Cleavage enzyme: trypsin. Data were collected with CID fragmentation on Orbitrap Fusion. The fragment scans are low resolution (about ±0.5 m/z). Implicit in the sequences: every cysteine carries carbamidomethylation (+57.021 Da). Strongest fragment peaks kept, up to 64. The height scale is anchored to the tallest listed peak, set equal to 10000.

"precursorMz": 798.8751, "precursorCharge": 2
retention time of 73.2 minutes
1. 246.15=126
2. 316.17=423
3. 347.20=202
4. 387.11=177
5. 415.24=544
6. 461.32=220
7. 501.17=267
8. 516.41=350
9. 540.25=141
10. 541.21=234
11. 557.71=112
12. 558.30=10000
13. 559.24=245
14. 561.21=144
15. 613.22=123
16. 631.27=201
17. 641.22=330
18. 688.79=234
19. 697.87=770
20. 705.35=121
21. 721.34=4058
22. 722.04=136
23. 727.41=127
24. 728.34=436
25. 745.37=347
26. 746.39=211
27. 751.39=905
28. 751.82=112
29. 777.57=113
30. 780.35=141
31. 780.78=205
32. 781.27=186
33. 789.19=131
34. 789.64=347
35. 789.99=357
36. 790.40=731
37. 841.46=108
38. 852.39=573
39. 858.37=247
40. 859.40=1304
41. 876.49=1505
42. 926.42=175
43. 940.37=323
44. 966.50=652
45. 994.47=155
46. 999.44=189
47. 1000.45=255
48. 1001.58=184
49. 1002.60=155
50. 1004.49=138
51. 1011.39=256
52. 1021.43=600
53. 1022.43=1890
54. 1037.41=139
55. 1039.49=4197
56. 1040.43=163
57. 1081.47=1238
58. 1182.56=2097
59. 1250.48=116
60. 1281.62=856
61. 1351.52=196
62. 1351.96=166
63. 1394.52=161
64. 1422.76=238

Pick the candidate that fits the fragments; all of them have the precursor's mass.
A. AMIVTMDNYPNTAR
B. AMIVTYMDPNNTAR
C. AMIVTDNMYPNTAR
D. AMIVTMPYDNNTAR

Select C (AMIVTDNMYPNTAR). The counts of b and y ions that match are 20 for A, 17 for B, 24 for C and 17 for D.

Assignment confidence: almost certain
Annotated peaks: y2 246.15 | b3 316.17 | y3 347.20 | b4 415.24 | y4 461.32 | b5 516.41 | y5 558.30 | y5 13C 559.24 | b6 631.27 | y11^2+ 641.22 | y12^2+ 697.87 | y6 721.34 | b7-NH3 728.34 | b7 745.37 | b7 13C 746.39 | parent-H2O^2+ 789.99 | y7 852.39 | b8-H2O 858.37 | b8-NH3 859.40 | b8 876.49 | y8 966.50 | a9 1011.39 | b9-H2O 1021.43 | b9-NH3 1022.43 | b9 1039.49 | b9 13C 1040.43 | y9 1081.47 | y10 1182.56 | y11 1281.62 | b13 1422.76